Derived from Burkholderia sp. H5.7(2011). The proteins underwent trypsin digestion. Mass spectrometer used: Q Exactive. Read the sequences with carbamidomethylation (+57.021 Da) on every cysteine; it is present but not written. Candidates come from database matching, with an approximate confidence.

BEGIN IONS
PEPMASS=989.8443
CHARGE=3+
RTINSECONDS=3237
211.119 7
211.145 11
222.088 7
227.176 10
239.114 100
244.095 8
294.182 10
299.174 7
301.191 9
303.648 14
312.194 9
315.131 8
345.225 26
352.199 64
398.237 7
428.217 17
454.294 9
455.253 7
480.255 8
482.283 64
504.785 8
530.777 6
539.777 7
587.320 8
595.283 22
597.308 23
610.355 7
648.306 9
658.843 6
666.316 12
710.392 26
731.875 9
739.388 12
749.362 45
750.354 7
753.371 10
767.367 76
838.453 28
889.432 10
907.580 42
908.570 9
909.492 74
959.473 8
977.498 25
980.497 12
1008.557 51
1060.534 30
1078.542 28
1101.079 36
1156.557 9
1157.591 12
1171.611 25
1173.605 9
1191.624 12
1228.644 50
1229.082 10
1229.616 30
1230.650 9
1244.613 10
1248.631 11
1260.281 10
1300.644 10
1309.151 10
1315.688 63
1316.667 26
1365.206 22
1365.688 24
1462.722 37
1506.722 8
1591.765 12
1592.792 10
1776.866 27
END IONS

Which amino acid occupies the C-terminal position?
It is arginine (R).

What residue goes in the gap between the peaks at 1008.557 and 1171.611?
Subtraction gives 163.054, which matches the residue mass of tyrosine (Y) (163.063).

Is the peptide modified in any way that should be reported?
Modifications to report: none.

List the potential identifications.
THLQDATPLTLGQEFSGYVAQLDHGIR (99%)

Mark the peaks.
| m/z | ion |
|---|---|
| 211.119 | a2 |
| 211.145 | int PL |
| 239.114 | b2 |
| 315.131 | int QDA |
| 345.225 | y3 |
| 352.199 | b3 |
| 455.253 | y8(2+) |
| 480.255 | b4 |
| 482.283 | y4 |
| 504.785 | y9(2+) |
| 530.777 | b10-H2O(2+) |
| 539.777 | b10(2+) |
| 587.320 | b11-H2O(2+) |
| 595.283 | b5 |
| 597.308 | y5 |
| 610.355 | int PLTLGQ |
| 648.306 | b6-H2O |
| 666.316 | b6 |
| 710.392 | y6 |
| 731.875 | y13(2+) |
| 749.362 | b7-H2O |
| 750.354 | b7-NH3 |
| 753.371 | b14(2+) |
| 767.367 | b7 |
| 838.453 | y7 |
| 909.492 | y8 |
| 977.498 | b9 |
| 1008.557 | y9 |
| 1060.534 | b10-H2O |
| 1078.542 | b10 |
| 1101.079 | y20(2+) |
| 1171.611 | y10 |
| 1173.605 | b11-H2O |
| 1191.624 | b11 |
| 1228.644 | y11 |
| 1230.650 | b12-H2O |
| 1244.613 | y23(2+) |
| 1315.688 | y12 |
| 1365.206 | y25(2+) |
| 1462.722 | y13 |
| 1591.765 | y14 |
| 1776.866 | y16 |